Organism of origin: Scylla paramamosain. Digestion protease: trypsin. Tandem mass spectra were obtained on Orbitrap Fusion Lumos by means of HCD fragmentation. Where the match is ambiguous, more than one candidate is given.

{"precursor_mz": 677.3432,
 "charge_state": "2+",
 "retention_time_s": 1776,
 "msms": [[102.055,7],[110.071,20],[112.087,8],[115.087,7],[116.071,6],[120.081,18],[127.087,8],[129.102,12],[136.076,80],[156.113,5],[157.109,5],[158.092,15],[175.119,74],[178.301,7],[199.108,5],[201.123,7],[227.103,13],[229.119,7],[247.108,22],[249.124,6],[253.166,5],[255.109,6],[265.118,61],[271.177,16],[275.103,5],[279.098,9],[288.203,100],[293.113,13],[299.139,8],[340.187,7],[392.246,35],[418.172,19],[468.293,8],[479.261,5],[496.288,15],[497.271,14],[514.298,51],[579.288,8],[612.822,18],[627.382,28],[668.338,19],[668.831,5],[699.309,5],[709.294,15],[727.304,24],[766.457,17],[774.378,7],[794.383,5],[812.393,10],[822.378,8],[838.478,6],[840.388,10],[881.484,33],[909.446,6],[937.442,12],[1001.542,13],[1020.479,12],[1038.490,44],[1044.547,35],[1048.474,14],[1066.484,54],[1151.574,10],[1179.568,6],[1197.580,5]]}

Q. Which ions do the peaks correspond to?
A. 175.119 y1, 288.203 y2, 514.298 y4, 627.382 y5, 392.246 y6^2, 612.822 y9^2, 293.113 b2, 727.304 b5, 840.388 b6, 937.442 b7, 1066.484 b8, 1179.568 b9, 157.109 y1-H2O, 158.092 y1-NH3, 271.177 y2-NH3, 496.288 y4-H2O, 497.271 y4-NH3, 766.457 y6-NH3, 881.484 y7-NH3, 1044.547 y8-NH3, 275.103 b2-H2O, 709.294 b5-H2O, 822.378 b6-H2O, 1048.474 b8-H2O, 102.055 a1, 265.118 a2, 699.309 a5, 812.393 a6, 909.446 a7, 1038.490 a8, 1151.574 a9, 668.338 prec-H2O^2, 668.831 prec-NH3^2, 199.108 int(PE-CO), 227.103 int(PE), 279.098 int(YD), 340.187 int(LPE), 112.087 immonium R-NH3, 136.076 immonium Y

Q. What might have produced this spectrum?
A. EYYDRLPELR, very likely or EYYDRIPELR, long shot

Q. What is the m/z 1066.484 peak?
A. m/z 1066.484 is due to b8, that is, the first 8 residues (EYYDRLPE), charge 1+.